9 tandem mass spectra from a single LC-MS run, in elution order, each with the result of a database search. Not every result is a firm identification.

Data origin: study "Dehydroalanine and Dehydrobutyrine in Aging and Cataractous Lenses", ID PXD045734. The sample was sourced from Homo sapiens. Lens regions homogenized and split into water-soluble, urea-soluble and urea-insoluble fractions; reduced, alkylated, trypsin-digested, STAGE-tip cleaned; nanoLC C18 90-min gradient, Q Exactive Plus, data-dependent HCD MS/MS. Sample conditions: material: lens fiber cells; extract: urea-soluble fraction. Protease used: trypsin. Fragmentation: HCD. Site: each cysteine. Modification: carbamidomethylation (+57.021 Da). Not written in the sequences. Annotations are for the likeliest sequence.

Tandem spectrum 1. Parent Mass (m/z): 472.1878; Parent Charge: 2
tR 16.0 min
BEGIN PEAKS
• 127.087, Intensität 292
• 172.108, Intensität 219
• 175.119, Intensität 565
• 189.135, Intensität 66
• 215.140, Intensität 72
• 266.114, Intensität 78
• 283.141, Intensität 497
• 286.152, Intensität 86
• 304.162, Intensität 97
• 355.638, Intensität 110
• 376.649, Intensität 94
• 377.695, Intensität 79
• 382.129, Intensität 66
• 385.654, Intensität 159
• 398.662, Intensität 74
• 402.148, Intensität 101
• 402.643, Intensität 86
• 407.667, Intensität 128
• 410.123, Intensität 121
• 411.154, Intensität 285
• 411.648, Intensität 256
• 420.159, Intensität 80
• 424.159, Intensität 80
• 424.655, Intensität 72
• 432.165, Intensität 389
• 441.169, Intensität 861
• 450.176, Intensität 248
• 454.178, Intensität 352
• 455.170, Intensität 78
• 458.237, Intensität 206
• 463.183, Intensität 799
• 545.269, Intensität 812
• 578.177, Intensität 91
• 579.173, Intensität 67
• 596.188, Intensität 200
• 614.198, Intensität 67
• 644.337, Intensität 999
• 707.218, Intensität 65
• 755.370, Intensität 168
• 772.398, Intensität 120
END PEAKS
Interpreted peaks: -
Proposed sequence: no peptide assigned

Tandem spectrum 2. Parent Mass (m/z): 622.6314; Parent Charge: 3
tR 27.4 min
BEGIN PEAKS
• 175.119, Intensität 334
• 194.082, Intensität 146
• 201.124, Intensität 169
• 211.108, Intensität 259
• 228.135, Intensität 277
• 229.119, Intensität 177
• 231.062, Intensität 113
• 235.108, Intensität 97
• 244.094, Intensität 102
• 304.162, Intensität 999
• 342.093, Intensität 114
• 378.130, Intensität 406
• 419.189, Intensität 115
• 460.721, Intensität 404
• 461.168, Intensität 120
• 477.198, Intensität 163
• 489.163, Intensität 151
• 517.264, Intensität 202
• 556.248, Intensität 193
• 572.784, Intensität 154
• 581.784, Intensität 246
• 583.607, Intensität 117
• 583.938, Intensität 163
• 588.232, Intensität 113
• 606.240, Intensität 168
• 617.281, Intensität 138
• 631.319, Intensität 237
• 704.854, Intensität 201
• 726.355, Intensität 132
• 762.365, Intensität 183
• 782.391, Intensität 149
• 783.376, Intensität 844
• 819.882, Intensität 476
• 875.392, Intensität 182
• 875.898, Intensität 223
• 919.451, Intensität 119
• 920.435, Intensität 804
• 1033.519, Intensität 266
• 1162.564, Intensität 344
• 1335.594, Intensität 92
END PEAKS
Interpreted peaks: 304.16: y2 | 783.38: y6 | 920.44: y7 | 819.88: y13(2+) | 378.13: internal DDF | 460.72: y7(2+) | 1162.56: y9 | 175.12: y1 | 228.14: b2 | 1033.52: y8 | 211.11: b2-17 | 581.78: y9(2+) | 631.32: y10(2+) | 875.90: y14-17(2+) 13C | 517.26: y8(2+) | 704.85: y11(2+) | 762.37: y12(2+) | 875.39: y14-17(2+) | 229.12: internal VE | 201.12: internal VE-28 | 572.78: y9-18(2+) | 726.36: y5 | 588.23: b5-17
Proposed sequence: VQDDFVEIHGK[Carbamyl]HNER - 85% / something else - 15%
Error: -5.0 ppm | Bonds covered: 11 of 14 | From protein: Alpha-crystallin A chain (CRYAA, P02489) | Species: Homo sapiens

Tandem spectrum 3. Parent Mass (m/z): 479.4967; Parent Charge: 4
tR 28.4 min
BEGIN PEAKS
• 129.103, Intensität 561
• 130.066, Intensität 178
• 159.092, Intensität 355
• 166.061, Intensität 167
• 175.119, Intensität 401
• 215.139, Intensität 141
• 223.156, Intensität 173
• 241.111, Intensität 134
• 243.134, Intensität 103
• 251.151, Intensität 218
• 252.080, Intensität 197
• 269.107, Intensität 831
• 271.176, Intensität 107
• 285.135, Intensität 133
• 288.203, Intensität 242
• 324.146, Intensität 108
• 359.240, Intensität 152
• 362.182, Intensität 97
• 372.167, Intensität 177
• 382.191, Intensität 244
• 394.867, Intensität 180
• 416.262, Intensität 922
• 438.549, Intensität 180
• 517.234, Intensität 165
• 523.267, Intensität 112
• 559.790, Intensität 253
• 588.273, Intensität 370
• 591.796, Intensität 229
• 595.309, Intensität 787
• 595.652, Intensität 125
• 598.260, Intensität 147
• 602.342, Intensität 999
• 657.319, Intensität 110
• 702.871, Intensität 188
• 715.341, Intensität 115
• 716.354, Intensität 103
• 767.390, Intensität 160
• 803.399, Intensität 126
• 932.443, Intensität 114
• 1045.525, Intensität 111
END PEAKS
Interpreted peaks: 602.34: y5 | 416.26: y4 | 269.11: b2 | 595.31: y11(2+) | 175.12: y1 | 159.09: imm W | 559.79: y10(2+) | 382.19: b3 | 288.20: y2 | 251.15: internal HL | 702.87: y13(2+) | 438.55: b12(3+) | 223.16: internal HL-28 | 767.39: y14(2+) | 359.24: y3 | 598.26: b5 | 215.14: internal LE-28 | 241.11: a2 | 657.32: b12(2+) | 271.18: y2-17 | 243.13: internal LE
Proposed sequence: MHLESKATRSGN[Deamidated]WGALR - 95%
Error: +2.4 ppm | Bonds covered: 11 of 16 | From protein: Phakinin (BFSP2, Q13515) | Species: Homo sapiens

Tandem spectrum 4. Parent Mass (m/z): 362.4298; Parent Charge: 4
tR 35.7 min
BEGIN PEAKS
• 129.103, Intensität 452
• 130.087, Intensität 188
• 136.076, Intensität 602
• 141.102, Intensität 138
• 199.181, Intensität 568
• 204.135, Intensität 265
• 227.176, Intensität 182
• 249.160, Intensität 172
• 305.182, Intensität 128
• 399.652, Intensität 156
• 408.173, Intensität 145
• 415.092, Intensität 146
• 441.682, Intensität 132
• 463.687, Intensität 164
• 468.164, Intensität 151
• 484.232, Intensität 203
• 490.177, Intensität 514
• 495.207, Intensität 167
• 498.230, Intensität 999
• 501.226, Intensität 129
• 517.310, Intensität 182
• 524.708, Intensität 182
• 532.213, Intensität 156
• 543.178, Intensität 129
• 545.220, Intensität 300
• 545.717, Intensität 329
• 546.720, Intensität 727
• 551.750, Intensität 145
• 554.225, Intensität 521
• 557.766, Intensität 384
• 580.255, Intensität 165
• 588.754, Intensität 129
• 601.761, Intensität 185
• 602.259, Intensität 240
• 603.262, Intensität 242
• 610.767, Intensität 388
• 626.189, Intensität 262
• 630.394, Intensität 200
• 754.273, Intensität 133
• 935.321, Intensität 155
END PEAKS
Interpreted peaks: 136.08: imm Y | 199.18: a2 | 554.23: y9(2+) | 129.10: y1-18 | 610.77: y10(2+) | 545.72: y9-17(2+) | 545.22: y9-18(2+) | 204.14: y2 | 602.26: y10-17(2+) | 130.09: y1-17 | 601.76: y10-18(2+) | 227.18: b2 | 463.69: y8-18(2+) | 305.18: y3
Proposed sequence: IILYENPNFTGK + a calcium ion in place of two protons (+37.947 Da) (site open) - 40% / something else - 60%

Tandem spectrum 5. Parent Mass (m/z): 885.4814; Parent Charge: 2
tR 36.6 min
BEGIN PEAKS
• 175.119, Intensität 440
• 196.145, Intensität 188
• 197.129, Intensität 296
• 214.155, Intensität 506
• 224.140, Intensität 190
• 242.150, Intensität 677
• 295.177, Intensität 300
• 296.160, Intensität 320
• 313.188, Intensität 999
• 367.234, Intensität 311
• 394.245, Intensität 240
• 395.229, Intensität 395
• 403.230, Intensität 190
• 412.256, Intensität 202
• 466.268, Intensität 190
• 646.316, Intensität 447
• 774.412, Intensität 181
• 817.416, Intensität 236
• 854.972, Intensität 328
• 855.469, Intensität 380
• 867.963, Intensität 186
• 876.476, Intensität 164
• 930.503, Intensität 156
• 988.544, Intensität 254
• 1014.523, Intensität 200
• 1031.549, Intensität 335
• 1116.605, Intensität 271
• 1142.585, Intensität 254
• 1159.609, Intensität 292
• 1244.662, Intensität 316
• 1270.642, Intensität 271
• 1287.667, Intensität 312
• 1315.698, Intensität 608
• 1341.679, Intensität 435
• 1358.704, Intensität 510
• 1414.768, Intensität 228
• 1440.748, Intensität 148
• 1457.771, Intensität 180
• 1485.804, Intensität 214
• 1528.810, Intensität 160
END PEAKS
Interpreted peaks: 313.19: b3 | 242.15: b2 | 1358.70: y11 | 214.16: a2 | 646.32: y5 | 175.12: y1 | 1341.68: y11-17 | 395.23: b4-17 | 1031.55: y8 | 296.16: b3-17 | 1287.67: y10 | 295.18: b3-18 | 1159.61: y9 | 1270.64: y10-17 | 1142.59: y9-17 | 394.25: b4-18 | 817.42: y6 | 412.26: b4 | 1014.52: y8-17 | 466.27: b5-17 | 224.14: b2-18 | 403.23: y3 | 1457.77: y12 | 876.48: prec-18(2+) | 1528.81: y13 | 930.50: y7 | 1440.75: y12-17
Proposed sequence: QLAVAQQTLK[Carbamyl]NELDR - 90%
Error: +2.9 ppm | Bonds covered: 11 of 14 | From protein: Filensin (BFSP1, Q12934) | Species: Homo sapiens

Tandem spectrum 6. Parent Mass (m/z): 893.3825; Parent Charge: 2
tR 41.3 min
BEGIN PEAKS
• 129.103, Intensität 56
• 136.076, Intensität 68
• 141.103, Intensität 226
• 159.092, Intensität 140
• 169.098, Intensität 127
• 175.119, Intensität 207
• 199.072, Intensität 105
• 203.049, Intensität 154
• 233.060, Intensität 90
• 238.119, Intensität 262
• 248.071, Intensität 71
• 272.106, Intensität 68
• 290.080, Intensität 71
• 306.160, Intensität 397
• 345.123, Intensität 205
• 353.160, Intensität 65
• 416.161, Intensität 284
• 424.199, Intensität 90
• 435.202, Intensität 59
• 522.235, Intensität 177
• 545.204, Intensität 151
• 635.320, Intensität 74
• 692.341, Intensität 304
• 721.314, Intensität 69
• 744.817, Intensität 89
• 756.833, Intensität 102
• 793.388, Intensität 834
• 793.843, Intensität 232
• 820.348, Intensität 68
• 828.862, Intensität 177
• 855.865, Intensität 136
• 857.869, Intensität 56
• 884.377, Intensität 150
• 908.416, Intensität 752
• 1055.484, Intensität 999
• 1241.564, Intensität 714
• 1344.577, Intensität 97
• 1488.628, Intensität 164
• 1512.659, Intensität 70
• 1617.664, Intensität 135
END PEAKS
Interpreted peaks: 793.39: b7 | 908.42: b8 | 884.38: prec-18(2+) | 290.08: y2-18 | 136.08: imm Y | 857.87: y13(2+)
Proposed sequence: AVNENHKDYM[Oxidation]FLEC - 30% / something else - 70%

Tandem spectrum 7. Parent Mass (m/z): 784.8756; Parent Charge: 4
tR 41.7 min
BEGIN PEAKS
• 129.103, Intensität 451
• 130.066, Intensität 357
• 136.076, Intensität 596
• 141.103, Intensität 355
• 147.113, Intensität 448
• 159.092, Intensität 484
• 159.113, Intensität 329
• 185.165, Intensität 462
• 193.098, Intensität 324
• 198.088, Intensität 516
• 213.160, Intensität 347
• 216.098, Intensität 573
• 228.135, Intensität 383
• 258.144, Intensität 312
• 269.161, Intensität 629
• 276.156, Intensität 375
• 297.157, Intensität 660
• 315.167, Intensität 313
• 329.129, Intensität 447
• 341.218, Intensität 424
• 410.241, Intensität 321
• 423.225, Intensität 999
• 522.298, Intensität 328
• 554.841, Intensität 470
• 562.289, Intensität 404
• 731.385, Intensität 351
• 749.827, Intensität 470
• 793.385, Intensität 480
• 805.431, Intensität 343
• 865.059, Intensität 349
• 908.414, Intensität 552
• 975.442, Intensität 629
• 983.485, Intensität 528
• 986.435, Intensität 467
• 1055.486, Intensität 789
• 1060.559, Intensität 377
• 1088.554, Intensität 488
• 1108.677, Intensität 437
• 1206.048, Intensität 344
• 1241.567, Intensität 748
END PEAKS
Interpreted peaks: 423.23: y3 | 297.16: b4-18 | 136.08: imm Y | 216.10: b3 | 983.49: y8 | 198.09: b3-18 | 159.09: imm W | 185.17: internal VL-28 | 129.10: y1-18 | 147.11: y1 | 341.22: internal LVQ | 228.14: internal VQ | 276.16: y2 | 213.16: internal VL | 522.30: y4 | 410.24: b5-18 | 315.17: b4 | 258.14: y2-18
Proposed sequence: AGSVLVQAGPWVGYEQANCKGEQFVFEK and a potassium ion in place of a proton (+37.956 Da), position not fixed by the fragments - 40% / something else - 60%

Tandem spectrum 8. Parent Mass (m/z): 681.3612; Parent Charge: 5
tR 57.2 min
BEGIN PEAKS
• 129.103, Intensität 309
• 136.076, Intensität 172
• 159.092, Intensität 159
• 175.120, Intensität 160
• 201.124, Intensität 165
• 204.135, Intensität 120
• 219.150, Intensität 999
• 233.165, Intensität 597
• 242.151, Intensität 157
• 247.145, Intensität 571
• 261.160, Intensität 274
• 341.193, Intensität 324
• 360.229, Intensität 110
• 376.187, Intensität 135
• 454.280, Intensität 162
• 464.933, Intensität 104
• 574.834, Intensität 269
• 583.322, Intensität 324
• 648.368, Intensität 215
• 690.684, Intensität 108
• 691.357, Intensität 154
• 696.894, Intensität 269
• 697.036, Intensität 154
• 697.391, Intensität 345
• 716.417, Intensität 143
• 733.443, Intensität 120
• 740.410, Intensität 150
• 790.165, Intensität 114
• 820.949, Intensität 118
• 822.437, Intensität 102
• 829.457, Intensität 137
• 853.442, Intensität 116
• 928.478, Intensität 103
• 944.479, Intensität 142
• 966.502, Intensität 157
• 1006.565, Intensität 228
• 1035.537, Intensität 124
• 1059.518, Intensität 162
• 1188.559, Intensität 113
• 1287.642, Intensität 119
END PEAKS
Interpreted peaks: 219.15: a2 | 233.17: internal IF-28 | 247.15: b2 | 341.19: y3 | 583.32: y5 | 129.10: y1-18 | 261.16: internal IF | 201.12: internal TV | 1059.52: y9 | 454.28: y4 | 944.48: y8 | 829.46: y7 | 376.19: internal FLD | 1035.54: y18(2+) | 204.14: y2 | 1287.64: y11 | 1188.56: y10 | 360.23: b3 | 690.68: y18(3+) | 928.48: y24(3+)
Proposed sequence: FVIFLDVKHFSPEDLTVKVQ[Deamidated]DDFVEIHGK - 90%
Error: +4.4 ppm | Bonds covered: 13 of 28 | From protein: Alpha-crystallin A chain (CRYAA, P02489) | Species: Homo sapiens

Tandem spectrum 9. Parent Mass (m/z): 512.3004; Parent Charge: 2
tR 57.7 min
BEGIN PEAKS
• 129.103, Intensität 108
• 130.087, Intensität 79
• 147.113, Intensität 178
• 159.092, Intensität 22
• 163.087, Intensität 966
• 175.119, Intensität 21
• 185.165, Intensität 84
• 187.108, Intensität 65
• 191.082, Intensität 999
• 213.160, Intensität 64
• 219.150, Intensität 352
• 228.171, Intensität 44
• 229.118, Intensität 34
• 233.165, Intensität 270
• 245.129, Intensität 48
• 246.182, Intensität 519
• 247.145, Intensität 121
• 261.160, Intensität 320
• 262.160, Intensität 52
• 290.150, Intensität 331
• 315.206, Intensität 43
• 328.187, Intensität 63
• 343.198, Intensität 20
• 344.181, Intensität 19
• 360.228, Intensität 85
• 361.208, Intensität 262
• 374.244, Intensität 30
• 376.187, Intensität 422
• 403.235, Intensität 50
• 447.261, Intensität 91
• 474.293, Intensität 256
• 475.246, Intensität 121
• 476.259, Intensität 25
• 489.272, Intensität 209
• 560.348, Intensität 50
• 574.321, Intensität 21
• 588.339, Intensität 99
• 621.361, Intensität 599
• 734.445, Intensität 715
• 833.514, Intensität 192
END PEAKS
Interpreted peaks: 191.08: b1 | 163.09: a1 | 734.45: y6 | 621.36: y5 | 246.18: y2 | 376.19: internal FLD | 290.15: b2 | 261.16: internal IF | 233.17: internal IF-28 | 361.21: y3 | 474.29: y4 | 489.27: internal IFLD | 833.51: y7 | 147.11: y1 | 129.10: y1-18 | 360.23: internal VIF | 185.17: internal VI-28 | 130.09: y1-17 | 213.16: internal VI | 328.19: internal LDV | 403.24: b3 | 228.17: y2-18 | 229.12: internal LD | 374.24: internal IFL | 343.20: y3-18 | 344.18: y3-17
Proposed sequence: [Carbamyl]-FVIFLDVK - 90%
Error: +6.0 ppm | Bonds covered: 7 of 7 | From protein: Alpha-crystallin A chain (CRYAA, P02489) | Species: Homo sapiens